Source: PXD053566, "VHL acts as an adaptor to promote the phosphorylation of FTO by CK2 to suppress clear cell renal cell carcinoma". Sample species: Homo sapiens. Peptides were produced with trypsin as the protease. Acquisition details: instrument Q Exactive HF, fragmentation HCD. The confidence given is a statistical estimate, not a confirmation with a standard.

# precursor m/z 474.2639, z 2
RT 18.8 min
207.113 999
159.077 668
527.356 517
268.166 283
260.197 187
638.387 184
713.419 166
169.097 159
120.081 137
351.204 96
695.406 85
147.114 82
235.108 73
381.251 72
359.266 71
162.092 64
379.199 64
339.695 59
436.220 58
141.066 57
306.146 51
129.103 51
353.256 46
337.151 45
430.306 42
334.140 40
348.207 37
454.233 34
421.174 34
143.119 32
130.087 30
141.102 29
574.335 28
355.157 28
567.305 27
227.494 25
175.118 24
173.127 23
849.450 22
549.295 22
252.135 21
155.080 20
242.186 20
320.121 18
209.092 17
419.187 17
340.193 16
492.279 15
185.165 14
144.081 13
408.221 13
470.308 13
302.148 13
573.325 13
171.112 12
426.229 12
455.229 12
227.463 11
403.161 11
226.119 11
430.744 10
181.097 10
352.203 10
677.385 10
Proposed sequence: SFE[Carbamidomethyl]PAVLK
Probability correct: 0.90
Modifications: carbamidomethylation on E3 | Elemental formula: C44H70N10O13 | Intensity explained: 64% | Bond coverage: 7 of 7 | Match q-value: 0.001 | Protein: Alpha-ketoglutarate-dependent dioxygenase FTO (FTO, Q9C0B1) | Location: 358-365 | Organism: Homo sapiens | Measured neutral mass: 946.513 Da
Interpreted peaks:
F immonium	120.081
y1-H2O	129.103
y1-NH3	130.087
internal PA-CO	141.102
internal AV-CO	143.119
y1	147.114
internal PA	169.097
internal AV	171.112
a2	207.113
b2	235.108
y2-H2O	242.186
y2	260.197
internal PAV	268.166
internal FE[Carbamidomethyl]-CO	306.146
internal FE[Carbamidomethyl]	334.140
y6-H2O^2+	348.207
y3	359.266
internal PAVL	381.251
b3-H2O	403.161
b3	421.174
y4	430.306
y7^2+	430.744
internal E[Carbamidomethyl]PAV	454.233
y5	527.356
y6-H2O	695.406
y6	713.419